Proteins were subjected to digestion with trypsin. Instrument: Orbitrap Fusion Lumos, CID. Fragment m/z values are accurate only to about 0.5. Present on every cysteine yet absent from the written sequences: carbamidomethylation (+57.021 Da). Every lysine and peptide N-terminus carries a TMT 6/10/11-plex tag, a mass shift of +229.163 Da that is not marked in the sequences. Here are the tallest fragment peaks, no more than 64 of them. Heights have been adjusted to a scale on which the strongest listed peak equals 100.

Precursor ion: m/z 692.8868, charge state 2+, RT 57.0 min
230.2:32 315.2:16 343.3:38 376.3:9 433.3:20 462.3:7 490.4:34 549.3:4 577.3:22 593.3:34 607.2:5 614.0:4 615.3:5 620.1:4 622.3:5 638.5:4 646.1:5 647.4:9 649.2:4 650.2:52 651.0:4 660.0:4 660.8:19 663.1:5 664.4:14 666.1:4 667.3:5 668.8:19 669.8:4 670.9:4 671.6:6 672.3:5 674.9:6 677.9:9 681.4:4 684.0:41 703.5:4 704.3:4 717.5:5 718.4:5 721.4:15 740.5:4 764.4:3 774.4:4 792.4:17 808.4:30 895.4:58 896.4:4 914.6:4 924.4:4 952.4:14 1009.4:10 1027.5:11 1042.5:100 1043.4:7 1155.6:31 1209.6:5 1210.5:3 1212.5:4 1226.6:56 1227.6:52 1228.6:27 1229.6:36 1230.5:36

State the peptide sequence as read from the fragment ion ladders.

The uncharged mass of the precursor at m/z 692.8868 (2+) is 1383.759 Da.

y ladder, starting at 19.018 for water plus a proton, read from the C-terminus:
y1 376.3: +357.3 = K(+229.16)
y2 433.3: +57.0 = G
y3 593.3: +160.0 = C(+57.02)
y4 721.4: +128.1 = Q
y5 808.4: +87.0 = S
y6 895.4: +87.0 = S
y7 1042.5: +147.1 = F
The last y ion falls 342.3 short of MH+, which corresponds to L/I with the terminal +229.16

b ladder (N-terminus first), start = proton (1.007):
b1 343.3: +342.3 = L/I with the terminal +229.16
b2 490.4: +147.1 = F
b3 577.3: +86.9 = S
b4 664.4: +87.1 = S
b5 792.4: +128.0 = Q
b6 952.4: +160.0 = C(+57.02)
b7 1009.4: +57.0 = G
From the last b ion to the whole peptide (MH+, less water): 357.4 = K(+229.16)

The matching sequence is LFSSQCGK, which has a calculated mass of 1383.759 Da. Note that the steps do not separate L from I.

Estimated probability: 99%
Interpreted peaks:
ion	m/z
y7	1042.5
y6	895.4
p-18^2+	684.0
b1	343.3
b2	490.4
y3	593.3
y5	808.4
b3	577.3
y2	433.3
b5	792.4
a1	315.2
y4	721.4
b4	664.4
b6	952.4
b7	1009.4
y1	376.3
b4-17	647.4
a2	462.3
y7 isotope	1043.4
a3	549.3
y6 isotope	896.4
b5-18	774.4
a5	764.4